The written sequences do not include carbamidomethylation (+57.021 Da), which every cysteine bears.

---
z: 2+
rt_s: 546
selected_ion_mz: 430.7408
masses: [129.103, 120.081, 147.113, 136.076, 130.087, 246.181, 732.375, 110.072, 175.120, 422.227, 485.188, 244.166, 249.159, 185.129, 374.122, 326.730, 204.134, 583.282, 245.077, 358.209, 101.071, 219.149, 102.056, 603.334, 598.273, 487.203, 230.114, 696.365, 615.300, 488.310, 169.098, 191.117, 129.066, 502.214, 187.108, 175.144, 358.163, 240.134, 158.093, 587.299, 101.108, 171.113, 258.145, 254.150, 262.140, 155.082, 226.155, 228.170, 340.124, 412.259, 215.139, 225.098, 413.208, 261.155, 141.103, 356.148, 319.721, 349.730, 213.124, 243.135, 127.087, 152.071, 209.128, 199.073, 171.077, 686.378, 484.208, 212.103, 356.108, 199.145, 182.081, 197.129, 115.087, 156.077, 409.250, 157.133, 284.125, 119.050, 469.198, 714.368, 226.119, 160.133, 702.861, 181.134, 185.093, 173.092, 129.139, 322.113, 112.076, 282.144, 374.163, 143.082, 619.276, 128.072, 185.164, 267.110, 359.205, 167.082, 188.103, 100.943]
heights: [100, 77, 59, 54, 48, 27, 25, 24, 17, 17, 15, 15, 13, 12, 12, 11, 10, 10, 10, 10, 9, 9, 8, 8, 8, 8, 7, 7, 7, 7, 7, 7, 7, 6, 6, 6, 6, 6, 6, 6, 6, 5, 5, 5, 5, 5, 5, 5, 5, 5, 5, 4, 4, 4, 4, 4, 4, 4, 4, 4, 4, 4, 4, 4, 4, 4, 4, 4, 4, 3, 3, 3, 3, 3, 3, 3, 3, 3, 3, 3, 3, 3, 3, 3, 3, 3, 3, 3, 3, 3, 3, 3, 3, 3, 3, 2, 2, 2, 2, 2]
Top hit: KEDEIVK [0.99]
Formula: C37H65N9O14
Monoisotopic mass: 859.4651 Da
Intensity explained: 43%
Backbone bonds with an ion: 6 of 6
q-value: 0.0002
Annotated peaks:
a1 101.11
imm. E 102.06
y1-H2O 129.10
y1-NH3 130.09
y1 147.11
y2-H2O 228.17
b2-H2O 240.13
y2 246.18
b2 258.15
EDE-H2O internal 356.11
b3-NH3 356.15
DEI internal 358.16
EDE internal 374.12
prec-NH3²⁺ 422.23
b4-H2O 484.21
b4-NH3 485.19
EDEI internal 487.20
y4 488.31
b4 502.21
b5-NH3 598.27
y5 603.33
b5 615.30
b6 714.37
y6 732.38

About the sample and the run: The digest was prepared with trypsin. Acquisition details: instrument Q Exactive HF, fragmentation HCD.